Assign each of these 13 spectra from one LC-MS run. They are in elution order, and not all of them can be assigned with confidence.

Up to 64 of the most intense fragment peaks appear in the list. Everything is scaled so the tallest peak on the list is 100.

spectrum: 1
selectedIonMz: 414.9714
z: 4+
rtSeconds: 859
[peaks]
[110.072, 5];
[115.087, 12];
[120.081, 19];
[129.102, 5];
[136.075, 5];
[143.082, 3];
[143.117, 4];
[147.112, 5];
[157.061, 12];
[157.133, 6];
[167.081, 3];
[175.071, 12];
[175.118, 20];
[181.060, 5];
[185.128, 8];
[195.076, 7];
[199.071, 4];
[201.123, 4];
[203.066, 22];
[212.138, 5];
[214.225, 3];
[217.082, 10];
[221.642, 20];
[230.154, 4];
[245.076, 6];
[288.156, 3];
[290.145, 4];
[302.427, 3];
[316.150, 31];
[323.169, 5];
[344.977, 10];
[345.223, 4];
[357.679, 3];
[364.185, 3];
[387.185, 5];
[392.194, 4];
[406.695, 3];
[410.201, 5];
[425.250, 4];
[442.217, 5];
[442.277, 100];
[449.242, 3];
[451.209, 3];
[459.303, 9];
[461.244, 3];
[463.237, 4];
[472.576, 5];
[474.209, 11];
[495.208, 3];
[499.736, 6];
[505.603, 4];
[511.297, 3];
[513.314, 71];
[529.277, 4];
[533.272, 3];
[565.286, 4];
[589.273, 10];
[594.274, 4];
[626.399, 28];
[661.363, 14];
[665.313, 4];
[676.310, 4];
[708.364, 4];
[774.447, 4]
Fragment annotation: 147.112 [y1 +K], 459.303 [y4 +GVR], 230.154 [y4^2+], 661.363 [y6 +SD], 774.447 [y7 +I], 708.364 [y11^2+], 472.576 [y11^3+], 505.603 [y12^3+ +V], 529.277 [y13^3+ +A], 143.082 [b2 +AA], 442.217 [b7^2+], 129.102 [y1-18], 442.277 [y4-17], 221.642 [y4-17^2+], 533.272 [b9-18^2+], 115.087 [a2], 316.150 [int. ISD], 495.208 [int. YHH[+57.0215]], 594.274 [int. VYHH[+57.0215]], 110.072 [imm. H], 120.081 [imm. F], 136.075 [imm. Y]
Peptide: AAVYHH[+57.0215]FISDGVRK
Assignment confidence: 0.35
Lower-ranked matches: AAVYH[+57.0215]HFISDGVRK, probability 0.35

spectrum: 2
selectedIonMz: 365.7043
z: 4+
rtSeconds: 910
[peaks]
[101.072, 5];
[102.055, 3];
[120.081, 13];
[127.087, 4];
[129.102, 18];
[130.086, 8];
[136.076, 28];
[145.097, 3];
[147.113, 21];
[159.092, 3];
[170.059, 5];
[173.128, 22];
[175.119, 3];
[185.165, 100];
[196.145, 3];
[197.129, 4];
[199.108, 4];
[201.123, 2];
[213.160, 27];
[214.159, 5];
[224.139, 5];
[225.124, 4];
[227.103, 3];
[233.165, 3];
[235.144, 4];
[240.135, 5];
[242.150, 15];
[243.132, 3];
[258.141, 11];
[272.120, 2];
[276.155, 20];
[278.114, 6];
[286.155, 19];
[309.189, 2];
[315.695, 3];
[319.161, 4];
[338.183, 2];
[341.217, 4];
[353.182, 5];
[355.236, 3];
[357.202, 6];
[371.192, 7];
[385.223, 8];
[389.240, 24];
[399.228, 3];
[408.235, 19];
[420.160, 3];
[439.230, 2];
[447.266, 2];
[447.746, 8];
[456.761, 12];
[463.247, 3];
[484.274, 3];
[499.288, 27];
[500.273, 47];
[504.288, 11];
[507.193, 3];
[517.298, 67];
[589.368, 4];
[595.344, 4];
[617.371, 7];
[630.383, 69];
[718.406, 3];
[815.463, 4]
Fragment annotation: 147.113 [y1 +K], 276.155 [y2 +E], 589.368 [y4 +K[+57.0215]K], 197.129 [y4^3+], 718.406 [y5 +E], 815.463 [y6 +P], 408.235 [y6^2+], 456.761 [y7^2+ +P], 286.155 [b2 +VW], 385.223 [b3 +V], 129.102 [y1-18], 130.086 [y1-17], 399.228 [y6-18^2+], 102.055 [imm. E], 136.076 [imm. Y], 159.092 [imm. W]
Peptide: VWVYPPEK[+57.0215]KEK
Assignment confidence: 0.40
Lower-ranked matches: VWVYPPEKK[+57.0215]EK, probability 0.35

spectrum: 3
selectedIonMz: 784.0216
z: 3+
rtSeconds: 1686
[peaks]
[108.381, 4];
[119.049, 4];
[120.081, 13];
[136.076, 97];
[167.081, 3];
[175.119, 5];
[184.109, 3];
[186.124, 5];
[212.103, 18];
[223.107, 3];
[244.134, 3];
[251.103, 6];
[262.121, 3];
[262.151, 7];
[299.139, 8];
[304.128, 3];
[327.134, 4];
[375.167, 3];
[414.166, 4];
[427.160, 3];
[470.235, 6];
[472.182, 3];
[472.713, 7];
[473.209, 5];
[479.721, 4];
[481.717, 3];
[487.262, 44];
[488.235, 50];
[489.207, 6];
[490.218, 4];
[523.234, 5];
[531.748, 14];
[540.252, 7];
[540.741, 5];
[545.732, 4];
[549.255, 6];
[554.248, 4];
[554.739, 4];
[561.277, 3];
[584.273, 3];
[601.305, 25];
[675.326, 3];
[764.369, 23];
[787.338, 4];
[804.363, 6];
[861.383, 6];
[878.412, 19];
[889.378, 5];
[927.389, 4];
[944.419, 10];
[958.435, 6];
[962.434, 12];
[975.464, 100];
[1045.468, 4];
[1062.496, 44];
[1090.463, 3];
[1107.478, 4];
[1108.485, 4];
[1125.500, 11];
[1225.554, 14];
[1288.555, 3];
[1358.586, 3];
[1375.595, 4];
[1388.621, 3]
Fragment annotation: 175.119 [y1 +R], 262.151 [y2 +S], 487.262 [y4 +PQ], 244.134 [y4^2+], 601.305 [y5 +N], 764.369 [y6 +Y], 878.412 [y7 +N], 975.464 [y8 +P], 488.235 [y8^2+], 1062.496 [y9 +S], 531.748 [y9^2+], 1225.554 [y10 +Y], 1388.621 [y11 +Y], 262.121 [b2 +FN], 561.277 [b4 +K[+57.0215]N], 675.326 [b5 +N], 804.363 [b6 +E], 861.383 [b7 +G], 962.434 [b8 +T], 481.717 [b8^2+], 1125.500 [b9 +Y], 1288.555 [b10 +Y], 1375.595 [b11 +S], 470.235 [y4-17], 584.273 [y5-17], 958.435 [y8-17], 479.721 [y8-17^2+], 1045.468 [y9-17], 523.234 [y9-17^2+], 787.338 [b6-17], 944.419 [b8-18], 472.713 [b8-18^2+], 473.209 [b8-17^2+], 1107.478 [b9-18], 554.248 [b9-18^2+], 554.739 [b9-17^2+], 184.109 [int. PN-28], 212.103 [int. PN], 223.107 [int. YS-28], 251.103 [int. YS], 299.139 [int. YY-28], 327.134 [int. YY], 375.167 [int. PNY], 414.166 [int. YYS], 489.207 [int. PNYN], 120.081 [imm. F], 136.076 [imm. Y], 1108.485 [b9-18 isotope]
Peptide: FNK[+57.0215]NNEGTYYSPNYNPQSR
Assignment confidence: 0.70

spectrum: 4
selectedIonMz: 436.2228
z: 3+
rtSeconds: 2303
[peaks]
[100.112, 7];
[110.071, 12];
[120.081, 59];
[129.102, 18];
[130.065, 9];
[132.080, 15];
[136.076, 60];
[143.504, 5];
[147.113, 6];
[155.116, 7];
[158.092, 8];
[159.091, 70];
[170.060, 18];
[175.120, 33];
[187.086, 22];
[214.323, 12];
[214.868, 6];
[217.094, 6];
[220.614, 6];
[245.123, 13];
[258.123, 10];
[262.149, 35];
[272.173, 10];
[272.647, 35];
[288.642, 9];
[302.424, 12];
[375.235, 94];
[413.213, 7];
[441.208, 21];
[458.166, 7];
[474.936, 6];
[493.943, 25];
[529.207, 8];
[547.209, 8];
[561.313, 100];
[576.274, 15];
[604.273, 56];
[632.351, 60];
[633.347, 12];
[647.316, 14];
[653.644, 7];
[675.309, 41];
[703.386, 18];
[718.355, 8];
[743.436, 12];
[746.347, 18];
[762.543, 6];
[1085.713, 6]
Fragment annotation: 175.120 [y1 +R], 262.149 [y2 +S], 375.235 [y3 +L], 561.313 [y4 +W], 632.351 [y5 +A], 703.386 [y6 +A], 441.208 [b5], 604.273 [b6 +Y], 675.309 [b7 +A], 746.347 [b8 +A], 158.092 [y1-17], 245.123 [y2-17], 272.647 [y4-17^2+], 413.213 [a5], 576.274 [a6], 647.316 [a7], 718.355 [a8], 258.123 [int. AW], 136.076 [imm. Y], 159.091 [imm. W]
Peptide: KAD[-18.0106]GSYAAWLSR
Assignment confidence: 0.50
Lower-ranked matches: KADGS[-18.0106]YAAWLSR, probability 0.35

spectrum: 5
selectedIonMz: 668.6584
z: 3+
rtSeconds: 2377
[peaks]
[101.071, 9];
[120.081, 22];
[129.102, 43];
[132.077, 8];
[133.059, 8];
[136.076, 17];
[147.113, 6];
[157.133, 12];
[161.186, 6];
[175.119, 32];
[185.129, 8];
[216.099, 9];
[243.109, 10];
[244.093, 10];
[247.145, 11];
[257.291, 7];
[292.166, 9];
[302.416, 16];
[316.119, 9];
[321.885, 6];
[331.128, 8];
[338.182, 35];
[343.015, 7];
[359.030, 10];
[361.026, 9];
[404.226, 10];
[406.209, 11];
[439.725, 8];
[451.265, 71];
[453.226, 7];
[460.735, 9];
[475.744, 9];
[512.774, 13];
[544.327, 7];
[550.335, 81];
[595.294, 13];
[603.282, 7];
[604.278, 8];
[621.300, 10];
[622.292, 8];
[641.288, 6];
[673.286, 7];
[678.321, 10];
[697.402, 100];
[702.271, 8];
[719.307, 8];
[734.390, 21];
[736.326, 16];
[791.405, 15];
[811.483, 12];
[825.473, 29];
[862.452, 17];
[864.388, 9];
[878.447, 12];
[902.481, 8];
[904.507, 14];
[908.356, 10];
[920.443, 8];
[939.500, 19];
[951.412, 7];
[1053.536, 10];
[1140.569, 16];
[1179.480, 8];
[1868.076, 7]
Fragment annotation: 175.119 [y1 +R], 338.182 [y2 +Y], 451.265 [y3 +L], 550.335 [y4 +V], 697.402 [y5 +F], 825.473 [y6 +Q], 939.500 [y7 +N], 1053.536 [y8 +N], 1140.569 [y9 +S], 292.166 [b2 +KY], 406.209 [b3 +N], 621.300 [b5 +SQ], 736.326 [b6 +N[+0.9840]], 864.388 [b7 +Q], 951.412 [b8 +S], 1179.480 [b10 +NN], 603.282 [b5-18], 604.278 [b5-17], 719.307 [b6-17], 216.099 [int. SQ], 243.109 [int. NQ], 244.093 [int. QN[+0.9840]], 247.145 [int. FV], 101.071 [imm. Q], 120.081 [imm. F], 136.076 [imm. Y]
Peptide: KYNSQN[+0.9840]QSNNQFVLYR
Assignment confidence: 0.90
Calculated mass: 2002.9497 Da

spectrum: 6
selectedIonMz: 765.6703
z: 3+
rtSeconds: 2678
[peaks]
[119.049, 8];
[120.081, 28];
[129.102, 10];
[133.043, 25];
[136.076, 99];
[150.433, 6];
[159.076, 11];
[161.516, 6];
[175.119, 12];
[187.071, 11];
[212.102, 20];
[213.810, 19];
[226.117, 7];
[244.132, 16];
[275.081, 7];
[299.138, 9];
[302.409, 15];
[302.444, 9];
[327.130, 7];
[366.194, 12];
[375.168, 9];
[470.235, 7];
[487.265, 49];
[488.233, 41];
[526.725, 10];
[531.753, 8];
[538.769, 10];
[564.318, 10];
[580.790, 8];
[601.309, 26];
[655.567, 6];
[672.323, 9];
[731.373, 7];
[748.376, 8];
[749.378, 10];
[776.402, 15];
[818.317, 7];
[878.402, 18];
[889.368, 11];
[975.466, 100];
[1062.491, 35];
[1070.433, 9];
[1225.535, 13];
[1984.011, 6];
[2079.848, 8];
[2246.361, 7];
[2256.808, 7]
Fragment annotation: 175.119 [y1 +R], 487.265 [y4 +PQS], 244.132 [y4^2+], 601.309 [y5 +N], 878.402 [y7 +NY], 975.466 [y8 +P], 488.233 [y8^2+], 1062.491 [y9 +S], 531.753 [y9^2+], 1070.433 [b9], 470.235 [y4-17], 889.368 [b8-18], 526.725 [b9-18^2+], 159.076 [int. GT], 187.071 [int. EG], 212.102 [int. PN], 226.117 [int. PQ], 299.138 [int. YY-28], 327.130 [int. YY], 375.168 [int. PNY], 120.081 [imm. F], 136.076 [imm. Y]
Peptide: FN[+0.9840]KN[+0.9840]NEGTYYSPNYNPQSR
Assignment confidence: 0.35
Lower-ranked matches: FN[+0.9840]KNN[+0.9840]EGTYYSPNYNPQSR, probability 0.30; FNKN[+0.9840]N[+0.9840]EGTYYSPNYNPQSR, probability 0.20

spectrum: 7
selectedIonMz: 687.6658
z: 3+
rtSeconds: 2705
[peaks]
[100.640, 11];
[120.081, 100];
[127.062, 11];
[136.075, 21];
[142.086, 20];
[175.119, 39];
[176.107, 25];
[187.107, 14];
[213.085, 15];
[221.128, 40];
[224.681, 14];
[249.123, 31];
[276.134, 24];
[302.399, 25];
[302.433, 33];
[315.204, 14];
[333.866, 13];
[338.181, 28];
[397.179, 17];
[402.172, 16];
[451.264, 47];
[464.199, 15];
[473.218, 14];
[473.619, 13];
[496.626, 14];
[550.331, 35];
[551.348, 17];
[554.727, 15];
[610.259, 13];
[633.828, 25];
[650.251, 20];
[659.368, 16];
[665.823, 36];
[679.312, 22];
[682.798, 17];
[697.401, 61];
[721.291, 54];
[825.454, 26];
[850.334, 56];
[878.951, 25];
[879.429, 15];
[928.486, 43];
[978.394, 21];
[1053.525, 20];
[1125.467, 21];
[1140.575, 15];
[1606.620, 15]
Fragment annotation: 175.119 [y1 +R], 338.181 [y2 +Y], 451.264 [y3 +L], 550.331 [y4 +V], 697.401 [y5 +F], 825.454 [y6 +Q], 1140.575 [y9 +SNN], 679.312 [b5], 397.179 [b6^2+ +N], 682.798 [b11^2+], 610.259 [b10-17^2+], 120.081 [imm. F], 136.075 [imm. Y]
Peptide: K[+58.0055]YNSQNQSNNQFVLYR
Assignment confidence: 0.75

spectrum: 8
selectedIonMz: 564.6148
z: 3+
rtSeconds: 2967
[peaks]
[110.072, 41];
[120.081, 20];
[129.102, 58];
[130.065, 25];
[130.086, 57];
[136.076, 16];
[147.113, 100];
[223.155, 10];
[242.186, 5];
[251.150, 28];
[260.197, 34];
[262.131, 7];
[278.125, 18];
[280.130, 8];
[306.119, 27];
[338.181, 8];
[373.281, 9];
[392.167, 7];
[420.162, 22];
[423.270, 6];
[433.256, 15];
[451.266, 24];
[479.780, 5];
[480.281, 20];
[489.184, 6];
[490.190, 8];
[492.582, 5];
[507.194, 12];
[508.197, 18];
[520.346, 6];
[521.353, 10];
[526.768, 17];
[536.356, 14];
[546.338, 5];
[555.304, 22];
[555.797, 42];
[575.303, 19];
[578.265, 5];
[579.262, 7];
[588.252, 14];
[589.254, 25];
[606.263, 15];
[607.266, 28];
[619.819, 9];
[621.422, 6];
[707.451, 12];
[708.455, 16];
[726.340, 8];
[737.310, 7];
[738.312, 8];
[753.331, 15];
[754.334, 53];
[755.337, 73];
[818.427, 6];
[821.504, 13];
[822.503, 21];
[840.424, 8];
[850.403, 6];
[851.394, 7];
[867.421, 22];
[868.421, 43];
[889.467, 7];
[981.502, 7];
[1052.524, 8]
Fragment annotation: 147.113 [y1 +K], 575.303 [y5], 818.427 [y7 +DK], 889.467 [y8 +A], 1052.524 [y9 +Y], 526.768 [y9^2+], 619.819 [y11^2+ +SV], 129.102 [y1-18], 130.086 [y1-17], 136.076 [imm. Y]
Peptide: N[-17.0265]WGLSVYADKPETTK
Assignment confidence: 0.35

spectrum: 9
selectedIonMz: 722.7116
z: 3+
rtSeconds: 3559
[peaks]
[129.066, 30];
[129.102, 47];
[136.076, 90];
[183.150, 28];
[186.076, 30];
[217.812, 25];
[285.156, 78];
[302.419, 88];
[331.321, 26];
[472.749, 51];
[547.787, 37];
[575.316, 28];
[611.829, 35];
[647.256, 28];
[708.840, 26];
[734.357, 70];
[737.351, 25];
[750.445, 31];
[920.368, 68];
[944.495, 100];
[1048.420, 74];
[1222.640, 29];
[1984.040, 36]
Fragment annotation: -
Peptide: unassigned

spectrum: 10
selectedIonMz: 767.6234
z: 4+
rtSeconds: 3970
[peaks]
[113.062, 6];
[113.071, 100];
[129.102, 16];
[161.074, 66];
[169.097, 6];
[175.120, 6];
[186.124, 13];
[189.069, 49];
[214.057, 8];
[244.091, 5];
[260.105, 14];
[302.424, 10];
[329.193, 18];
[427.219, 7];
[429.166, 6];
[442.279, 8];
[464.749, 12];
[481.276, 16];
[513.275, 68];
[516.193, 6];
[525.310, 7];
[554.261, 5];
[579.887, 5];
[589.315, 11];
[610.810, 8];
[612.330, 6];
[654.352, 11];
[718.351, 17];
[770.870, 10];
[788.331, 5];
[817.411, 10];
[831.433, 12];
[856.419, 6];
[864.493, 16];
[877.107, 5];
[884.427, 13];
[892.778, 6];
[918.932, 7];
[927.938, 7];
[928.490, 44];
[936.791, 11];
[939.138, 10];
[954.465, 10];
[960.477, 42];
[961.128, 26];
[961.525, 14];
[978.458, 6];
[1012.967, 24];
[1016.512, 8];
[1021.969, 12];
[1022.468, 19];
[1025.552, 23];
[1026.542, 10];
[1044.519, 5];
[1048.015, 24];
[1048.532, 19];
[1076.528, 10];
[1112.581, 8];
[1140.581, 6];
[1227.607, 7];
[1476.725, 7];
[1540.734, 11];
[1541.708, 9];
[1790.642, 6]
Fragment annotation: 175.120 [y1 +R], 329.193 [y3 +GP], 442.279 [y4 +L], 589.315 [y5 +M[+15.9949]], 718.351 [y6 +E], 831.433 [y7 +L], 928.490 [y8 +P], 464.749 [y8^2+], 1025.552 [y9 +P], 513.275 [y9^2+], 1112.581 [y10 +S], 1227.607 [y11 +D], 1540.734 [y14 +PSE], 770.870 [y14^2+], 1048.015 [y19^2+], 1140.581 [y20^2+ +K[+57.0215]], 817.411 [y22^3+ +GL], 936.791 [y25^3+ +DQD], 960.477 [y26^3+ +A], 189.069 [b2 +GM], 260.105 [b3 +A], 788.331 [b8], 856.419 [b16^2+], 978.458 [b18^2+ +ED], 1021.969 [b19^2+ +S], 654.352 [y6-64], 864.493 [y8-64], 481.276 [y9-64^2+], 1476.725 [y14-64], 1012.967 [b19-18^2+], 161.074 [a2], 244.091 [int. DQ], 427.219 [int. PTID], 516.193 [int. PSEDS], 1022.468 [b19^2+ isotope]
Peptide: GMADQDGLK[+57.0215]PTIDKPSEDSPPLEM[+15.9949]LGPR
Assignment confidence: 0.45
Lower-ranked matches: GMADQDGLKPTIDK[+57.0215]PSEDSPPLEM[+15.9949]LGPR, probability 0.25

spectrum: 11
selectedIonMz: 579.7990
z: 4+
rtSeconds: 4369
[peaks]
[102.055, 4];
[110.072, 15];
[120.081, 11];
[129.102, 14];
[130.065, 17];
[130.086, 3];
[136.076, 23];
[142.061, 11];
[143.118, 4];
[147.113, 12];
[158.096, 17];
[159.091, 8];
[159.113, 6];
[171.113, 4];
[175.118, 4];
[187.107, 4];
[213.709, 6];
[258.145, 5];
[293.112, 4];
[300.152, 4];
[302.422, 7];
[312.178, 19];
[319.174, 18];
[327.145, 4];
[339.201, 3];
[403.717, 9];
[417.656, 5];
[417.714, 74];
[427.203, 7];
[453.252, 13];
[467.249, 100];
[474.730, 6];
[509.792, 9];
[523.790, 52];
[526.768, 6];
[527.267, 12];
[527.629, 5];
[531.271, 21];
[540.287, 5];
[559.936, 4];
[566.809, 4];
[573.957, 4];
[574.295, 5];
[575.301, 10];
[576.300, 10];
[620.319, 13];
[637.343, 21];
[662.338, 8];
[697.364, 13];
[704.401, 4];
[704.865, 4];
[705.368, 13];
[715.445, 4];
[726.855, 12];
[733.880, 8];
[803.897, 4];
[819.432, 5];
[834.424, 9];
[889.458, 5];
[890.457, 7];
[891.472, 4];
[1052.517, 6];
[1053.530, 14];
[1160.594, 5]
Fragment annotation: 175.118 [y1 +R], 312.178 [y2 +H], 427.203 [y3 +D], 540.287 [y4 +L], 637.343 [y5 +P], 319.174 [y5^2+], 474.730 [b8^2+], 531.271 [b9^2+ +L], 1160.594 [b10 +V], 662.338 [b11^2+ +Y], 726.855 [b12^2+ +E], 620.319 [y5-17], 575.301 [precursor-18^4+], 102.055 [imm. E], 110.072 [imm. H], 136.076 [imm. Y]
Peptide: [+26.0157]-EGAIHREELVYELNPLDHR
Assignment confidence: 0.35

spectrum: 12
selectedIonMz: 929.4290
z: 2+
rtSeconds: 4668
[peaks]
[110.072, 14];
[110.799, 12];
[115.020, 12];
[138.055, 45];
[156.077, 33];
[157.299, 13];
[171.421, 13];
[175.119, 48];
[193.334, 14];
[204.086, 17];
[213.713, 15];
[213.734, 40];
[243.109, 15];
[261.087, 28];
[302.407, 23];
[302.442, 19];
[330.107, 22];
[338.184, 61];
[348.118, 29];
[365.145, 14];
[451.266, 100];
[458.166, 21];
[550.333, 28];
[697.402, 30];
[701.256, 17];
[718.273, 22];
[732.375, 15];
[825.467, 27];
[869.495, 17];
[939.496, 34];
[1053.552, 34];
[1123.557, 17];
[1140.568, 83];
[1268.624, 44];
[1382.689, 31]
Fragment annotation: 175.119 [y1 +R], 338.184 [y2 +Y], 451.266 [y3 +L], 550.333 [y4 +V], 697.402 [y5 +F], 825.467 [y6 +Q], 939.496 [y7 +N], 1053.552 [y8 +N], 1140.568 [y9 +S], 1268.624 [y10 +Q], 1382.689 [y11 +N], 261.087 [b2 +YN[-17.0265]], 348.118 [b3 +S], 718.273 [b6 +QNQ], 1123.557 [y9-17], 330.107 [b3-18], 458.166 [b4-18], 701.256 [b6-17], 243.109 [int. QN]
Peptide: YN[-17.0265]SQNQSNNQFVLYR
Assignment confidence: 0.70

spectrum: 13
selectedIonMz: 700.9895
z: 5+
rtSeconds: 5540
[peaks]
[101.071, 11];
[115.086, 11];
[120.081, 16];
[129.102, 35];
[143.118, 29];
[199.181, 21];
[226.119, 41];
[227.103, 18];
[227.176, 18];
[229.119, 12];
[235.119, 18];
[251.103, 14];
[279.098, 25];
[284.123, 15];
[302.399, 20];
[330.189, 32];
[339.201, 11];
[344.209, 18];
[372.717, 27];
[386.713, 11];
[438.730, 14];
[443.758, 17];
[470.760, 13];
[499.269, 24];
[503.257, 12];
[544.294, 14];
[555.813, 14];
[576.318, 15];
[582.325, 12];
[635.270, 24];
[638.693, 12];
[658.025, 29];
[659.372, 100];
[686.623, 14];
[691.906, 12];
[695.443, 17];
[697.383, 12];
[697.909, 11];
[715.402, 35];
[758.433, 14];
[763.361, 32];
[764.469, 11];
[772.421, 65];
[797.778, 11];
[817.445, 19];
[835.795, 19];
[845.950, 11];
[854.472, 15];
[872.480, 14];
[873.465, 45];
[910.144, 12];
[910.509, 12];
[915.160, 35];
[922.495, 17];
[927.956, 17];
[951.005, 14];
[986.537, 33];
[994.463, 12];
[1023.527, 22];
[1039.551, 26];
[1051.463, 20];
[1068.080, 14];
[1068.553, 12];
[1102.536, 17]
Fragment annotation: 659.372 [y6], 330.189 [y6^2+], 758.433 [y7 +V], 873.465 [y8 +D], 986.537 [y9 +L], 922.495 [y17^2+], 1039.551 [y19^2+ +PH], 797.778 [y22^3+ +VTL], 910.509 [y25^3+ +PQL], 772.421 [b6], 386.713 [b6^2+], 499.269 [b8^2+ +PQ], 555.813 [b9^2+ +L], 915.160 [b24^3+], 129.102 [y1-18], 697.383 [precursor-18^5+], 284.123 [int. GPE], 339.201 [int. LPQ], 101.071 [imm. Q]
Peptide: KK[+57.0215]TDELPQLVTLPHPNLHGPEILDVPSTVQK
Assignment confidence: 0.30

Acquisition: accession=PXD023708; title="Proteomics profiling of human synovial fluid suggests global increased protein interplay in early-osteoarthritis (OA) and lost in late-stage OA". Species sampled: Homo sapiens. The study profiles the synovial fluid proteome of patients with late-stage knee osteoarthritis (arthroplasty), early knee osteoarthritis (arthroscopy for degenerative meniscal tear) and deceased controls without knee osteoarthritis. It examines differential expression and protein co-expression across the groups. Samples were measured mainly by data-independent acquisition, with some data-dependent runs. Sample details: material: synovial fluid; clinical group: knee osteoarthritis. Proteolytic enzyme: trypsin. Which instrument and fragmentation? Q Exactive HF-X and HCD.